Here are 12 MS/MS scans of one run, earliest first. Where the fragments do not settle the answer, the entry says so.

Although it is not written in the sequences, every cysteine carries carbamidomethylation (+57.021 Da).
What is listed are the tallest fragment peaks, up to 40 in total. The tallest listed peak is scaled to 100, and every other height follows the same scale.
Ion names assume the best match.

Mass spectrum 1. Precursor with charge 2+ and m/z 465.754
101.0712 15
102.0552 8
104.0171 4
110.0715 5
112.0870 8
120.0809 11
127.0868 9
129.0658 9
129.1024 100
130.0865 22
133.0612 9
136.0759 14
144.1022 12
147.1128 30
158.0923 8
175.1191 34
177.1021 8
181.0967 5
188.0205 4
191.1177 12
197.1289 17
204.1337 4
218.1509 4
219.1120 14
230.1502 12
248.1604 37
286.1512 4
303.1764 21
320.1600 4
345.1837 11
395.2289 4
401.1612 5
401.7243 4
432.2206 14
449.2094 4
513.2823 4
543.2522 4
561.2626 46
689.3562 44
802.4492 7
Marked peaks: 101.07 = a2; 102.06 = imm E; 112.09 = imm R-NH3; 129.07 = b2; 158.09 = y1-NH3; 175.12 = y1; 286.15 = y2-NH3; 303.18 = y2; 345.18 = y5^2; 401.72 = y6^2; 432.22 = y3; 543.25 = y4-H2O; 561.26 = y4; 689.36 = y5; 802.45 = y6
Top hit: GALKEEQR
P(correct): 95%
Also possible: none
Theoretical neutral mass: 929.4930 Da
Share of listed intensity explained: 40%
Backbone bonds with an ion: 6 of 7
From protein: U2 snRNP-associated SURP motif-containing protein (U2SURP, O15042)
Protein's organism: Homo sapiens

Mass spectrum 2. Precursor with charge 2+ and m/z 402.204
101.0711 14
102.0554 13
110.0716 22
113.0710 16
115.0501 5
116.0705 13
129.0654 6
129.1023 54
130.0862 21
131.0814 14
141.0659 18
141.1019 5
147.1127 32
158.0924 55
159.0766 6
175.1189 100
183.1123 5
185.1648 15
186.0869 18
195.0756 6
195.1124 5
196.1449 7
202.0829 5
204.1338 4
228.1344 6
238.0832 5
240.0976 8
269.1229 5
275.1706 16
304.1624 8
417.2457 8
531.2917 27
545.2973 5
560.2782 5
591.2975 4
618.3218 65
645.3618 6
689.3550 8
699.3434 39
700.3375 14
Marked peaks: 102.06 = imm E; 131.08 = internal AS-CO; 141.07 = internal AS-H2O; 158.09 = a2; 159.08 = internal AS; 175.12 = y1; 186.09 = b2; 202.08 = internal SN; 228.13 = internal NL; 304.16 = y2; 417.25 = y3; 531.29 = y4; 618.32 = y5; 689.36 = y6
Top hit: NASNLER
P(correct): 99%
Also possible: none
Theoretical neutral mass: 802.3933 Da
Share of listed intensity explained: 51%
Backbone bonds with an ion: 6 of 6
From protein: Leucine zipper protein 1 (LUZP1, Q86V48)
Protein's organism: Homo sapiens

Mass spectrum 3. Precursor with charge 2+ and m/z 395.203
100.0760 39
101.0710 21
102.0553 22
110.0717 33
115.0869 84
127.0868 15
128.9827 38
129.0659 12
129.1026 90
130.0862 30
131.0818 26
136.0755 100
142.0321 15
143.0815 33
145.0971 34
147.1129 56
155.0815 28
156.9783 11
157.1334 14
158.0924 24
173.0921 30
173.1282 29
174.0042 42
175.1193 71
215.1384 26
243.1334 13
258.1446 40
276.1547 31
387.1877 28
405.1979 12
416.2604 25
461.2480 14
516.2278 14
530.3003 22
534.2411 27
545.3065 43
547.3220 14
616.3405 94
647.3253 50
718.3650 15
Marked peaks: 102.06 = imm E; 115.09 = a2; 129.10 = y1-H2O; 130.09 = y1-NH3; 143.08 = b2; 147.11 = y1; 258.14 = y2-H2O; 276.15 = y2; 387.19 = y3-H2O; 405.20 = y3; 516.23 = y4-H2O; 534.24 = y4; 647.33 = y5; 718.37 = y6
Top hit: AALEEEK
P(correct): 99%
Also possible: none
Theoretical neutral mass: 788.3916 Da
Share of listed intensity explained: 39%
Backbone bonds with an ion: 6 of 6
From protein: NF-X1-type zinc finger protein NFXL1 (NFXL1, Q6ZNB6)
Protein's organism: Homo sapiens

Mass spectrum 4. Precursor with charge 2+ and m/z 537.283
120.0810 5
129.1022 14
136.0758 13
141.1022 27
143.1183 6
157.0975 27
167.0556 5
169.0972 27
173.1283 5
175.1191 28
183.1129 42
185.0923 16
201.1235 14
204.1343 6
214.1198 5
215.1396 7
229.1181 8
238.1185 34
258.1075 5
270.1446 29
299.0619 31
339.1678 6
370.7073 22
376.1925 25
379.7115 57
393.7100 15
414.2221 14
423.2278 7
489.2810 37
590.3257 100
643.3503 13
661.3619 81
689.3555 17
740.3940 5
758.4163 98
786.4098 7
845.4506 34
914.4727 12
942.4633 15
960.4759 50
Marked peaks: -
Top hit: not identified

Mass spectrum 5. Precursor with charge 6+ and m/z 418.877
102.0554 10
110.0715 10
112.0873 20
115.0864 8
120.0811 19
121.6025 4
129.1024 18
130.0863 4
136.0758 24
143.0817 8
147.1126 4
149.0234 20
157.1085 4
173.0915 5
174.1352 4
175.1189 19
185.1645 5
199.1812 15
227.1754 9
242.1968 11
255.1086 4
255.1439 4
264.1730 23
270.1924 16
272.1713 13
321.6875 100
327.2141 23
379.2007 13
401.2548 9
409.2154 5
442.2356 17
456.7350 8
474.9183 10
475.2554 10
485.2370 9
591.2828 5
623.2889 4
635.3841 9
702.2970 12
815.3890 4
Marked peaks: -
Top hit: no peptide assigned

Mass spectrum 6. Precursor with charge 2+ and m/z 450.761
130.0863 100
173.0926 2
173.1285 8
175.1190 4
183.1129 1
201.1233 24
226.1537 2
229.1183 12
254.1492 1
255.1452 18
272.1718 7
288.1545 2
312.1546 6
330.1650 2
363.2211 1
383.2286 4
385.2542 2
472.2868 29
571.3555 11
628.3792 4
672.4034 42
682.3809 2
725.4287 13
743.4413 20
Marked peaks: 175.12 = y1; 201.12 = a2; 229.12 = b2; 255.15 = y2-NH3; 272.17 = y2; 312.15 = b3-H2O; 330.17 = b3; 472.29 = y4; 571.36 = y5; 672.40 = y6
Top hit: IDTVLSPR
P(correct): 55%
Also possible: IDVTLSPR (confidence 20%)
Two adjacent residues could be the other way round.

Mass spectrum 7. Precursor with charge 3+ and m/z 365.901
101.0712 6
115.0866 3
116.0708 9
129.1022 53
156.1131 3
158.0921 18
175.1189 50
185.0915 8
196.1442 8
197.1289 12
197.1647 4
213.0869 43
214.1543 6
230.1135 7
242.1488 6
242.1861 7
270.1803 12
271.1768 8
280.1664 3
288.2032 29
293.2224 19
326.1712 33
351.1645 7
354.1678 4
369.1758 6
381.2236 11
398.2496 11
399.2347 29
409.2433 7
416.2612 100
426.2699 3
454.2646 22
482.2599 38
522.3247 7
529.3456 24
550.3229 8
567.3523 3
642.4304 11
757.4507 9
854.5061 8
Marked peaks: 158.09 = y1-NH3; 175.12 = y1; 242.15 = internal AAV; 398.25 = y4-H2O; 399.23 = y4-NH3; 416.26 = y4; 529.35 = y5; 550.32 = b5-NH3; 567.35 = b5
Top hit: KPELVLAAVR
P(correct): 75%
Also possible: KPEVLLAAVR (confidence 15%)
Two adjacent residues could be the other way round.

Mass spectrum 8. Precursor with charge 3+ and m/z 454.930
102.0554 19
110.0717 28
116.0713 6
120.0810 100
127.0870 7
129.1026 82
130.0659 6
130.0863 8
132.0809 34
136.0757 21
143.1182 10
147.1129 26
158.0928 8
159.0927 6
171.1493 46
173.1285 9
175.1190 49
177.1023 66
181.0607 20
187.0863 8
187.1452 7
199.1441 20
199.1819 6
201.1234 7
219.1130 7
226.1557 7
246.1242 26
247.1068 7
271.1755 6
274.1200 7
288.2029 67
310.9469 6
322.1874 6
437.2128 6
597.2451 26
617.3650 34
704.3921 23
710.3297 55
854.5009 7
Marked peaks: -
Top hit: no confident match

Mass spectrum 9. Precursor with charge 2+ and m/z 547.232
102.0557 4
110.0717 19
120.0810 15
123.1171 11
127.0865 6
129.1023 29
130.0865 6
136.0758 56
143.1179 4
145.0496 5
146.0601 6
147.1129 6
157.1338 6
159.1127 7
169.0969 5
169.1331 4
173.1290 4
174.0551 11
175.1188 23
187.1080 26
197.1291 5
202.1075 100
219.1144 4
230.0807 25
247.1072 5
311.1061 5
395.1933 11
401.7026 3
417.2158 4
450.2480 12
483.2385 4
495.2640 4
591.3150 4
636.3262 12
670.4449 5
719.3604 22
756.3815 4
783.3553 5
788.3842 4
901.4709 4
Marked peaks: 120.08 = imm F; 136.08 = imm Y; 175.12 = y1; 247.11 = b2-CH4SO; 311.11 = b2; 450.25 = y3; 636.33 = y4; 719.36 = y5-CH4SO; 783.36 = y5
Top hit: YM[Oxidation]M[Oxidation]WFQR
P(correct): 98%
Also possible: none
Theoretical neutral mass: 1092.4521 Da
Share of listed intensity explained: 31%
Backbone bonds with an ion: 4 of 6
From protein: CCR4-NOT transcription complex subunit 3 (CNOT3, O75175)
Protein's organism: Homo sapiens

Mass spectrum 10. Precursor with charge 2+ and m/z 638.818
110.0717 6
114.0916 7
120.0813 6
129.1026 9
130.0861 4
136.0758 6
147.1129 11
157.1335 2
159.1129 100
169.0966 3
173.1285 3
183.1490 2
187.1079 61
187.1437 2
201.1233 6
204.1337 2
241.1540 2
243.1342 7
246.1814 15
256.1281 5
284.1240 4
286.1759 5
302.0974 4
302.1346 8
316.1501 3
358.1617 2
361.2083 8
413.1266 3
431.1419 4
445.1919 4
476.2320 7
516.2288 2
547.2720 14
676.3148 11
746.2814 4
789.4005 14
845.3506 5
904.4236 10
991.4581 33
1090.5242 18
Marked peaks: 129.10 = y1-H2O; 130.09 = y1-NH3; 147.11 = y1; 159.11 = a2; 169.10 = b2-H2O; 187.11 = b2; 243.13 = internal LE; 246.18 = y2; 284.12 = internal VSD-H2O; 286.18 = b3; 302.10 = internal ADD; 302.13 = internal VSD; 316.15 = internal SDL; 358.16 = internal DLE; 361.21 = y3; 431.14 = internal EADD; 445.19 = internal SDLE; 476.23 = y4; 547.27 = y5; 676.31 = y6; 789.40 = y7; 904.42 = y8; 991.46 = y9; 1090.52 = y10
Top hit: SVVSDLEADDVK
P(correct): 99%
Also possible: none
Theoretical neutral mass: 1275.6194 Da
Share of listed intensity explained: 85%
Backbone bonds with an ion: 10 of 11
From protein: DNA topoisomerase 2-alpha (TOP2A, P11388)
Protein's organism: Homo sapiens

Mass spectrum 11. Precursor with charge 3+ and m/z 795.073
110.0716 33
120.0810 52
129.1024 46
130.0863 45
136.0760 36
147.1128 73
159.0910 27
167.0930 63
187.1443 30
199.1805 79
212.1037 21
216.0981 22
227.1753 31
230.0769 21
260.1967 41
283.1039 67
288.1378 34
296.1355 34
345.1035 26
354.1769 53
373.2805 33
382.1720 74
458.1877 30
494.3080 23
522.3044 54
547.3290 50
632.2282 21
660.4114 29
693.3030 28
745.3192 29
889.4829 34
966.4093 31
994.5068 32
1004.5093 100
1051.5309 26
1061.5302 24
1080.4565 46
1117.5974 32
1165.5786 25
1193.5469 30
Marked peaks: -
Top hit: no peptide assigned

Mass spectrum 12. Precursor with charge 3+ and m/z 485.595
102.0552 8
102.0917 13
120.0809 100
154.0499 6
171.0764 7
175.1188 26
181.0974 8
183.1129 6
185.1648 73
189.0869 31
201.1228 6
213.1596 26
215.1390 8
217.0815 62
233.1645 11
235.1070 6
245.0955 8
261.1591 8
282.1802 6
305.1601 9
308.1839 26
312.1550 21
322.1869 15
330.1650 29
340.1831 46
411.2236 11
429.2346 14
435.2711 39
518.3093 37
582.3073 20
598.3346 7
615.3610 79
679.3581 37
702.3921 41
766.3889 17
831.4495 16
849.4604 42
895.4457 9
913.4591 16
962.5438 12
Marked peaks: 102.06 = imm E; 120.08 = imm F; 175.12 = y1; 183.11 = internal LS-H2O; 185.16 = a2; 189.09 = internal SE-CO; 201.12 = internal LS; 213.16 = b2; 217.08 = internal SE; 233.16 = internal IF-CO; 235.11 = internal FS; 245.10 = internal PM[Oxidation]; 261.16 = internal IF; 282.18 = b3-H2O; 305.16 = y2-NH3; 308.18 = y5-CH4SO^2; 312.16 = internal LSE-H2O; 322.19 = y2; 330.17 = internal LSE; 340.18 = y5^2; 411.22 = b4-H2O; 429.23 = b4; 435.27 = y3; 518.31 = y4-CH4SO; 582.31 = y4; 615.36 = y5-CH4SO; 679.36 = y5; 702.39 = y6-CH4SO; 766.39 = y6; 849.46 = y7-CH4SO; 895.45 = y7-H2O; 913.46 = y7; 962.54 = y8-CH4SO
Top hit: VLSEIFSPM[Oxidation]LFR
P(correct): 99%
Also possible: none
Theoretical neutral mass: 1453.7639 Da
Share of listed intensity explained: 93%
Backbone bonds with an ion: 9 of 11
From protein: Phosphatidylinositol 3-kinase regulatory subunit alpha (PIK3R1, P27986)
Protein's organism: Homo sapiens

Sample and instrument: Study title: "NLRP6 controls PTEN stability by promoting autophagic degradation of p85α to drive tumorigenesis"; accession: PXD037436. The material is from Homo sapiens. The study examines how NLRP6 regulates PTEN stability through autophagic degradation of p85α. NLRP6-neighbouring proteins were identified by APEX2 proximity labelling with streptavidin enrichment. Ubiquitination of p85α was detected by anti-Flag immunoprecipitation of Flag-tagged p85α followed by GeLC-MS/MS. The single run provided is the p85α ubiquitination analysis. Sample conditions: treatment: Flag-p85α plasmid transfection; extract: anti-Flag immunoprecipitation, SDS-PAGE in-gel digest. Protein cleavage by trypsin. The mass spectrometer used was Q Exactive, with HCD as the fragmentation method.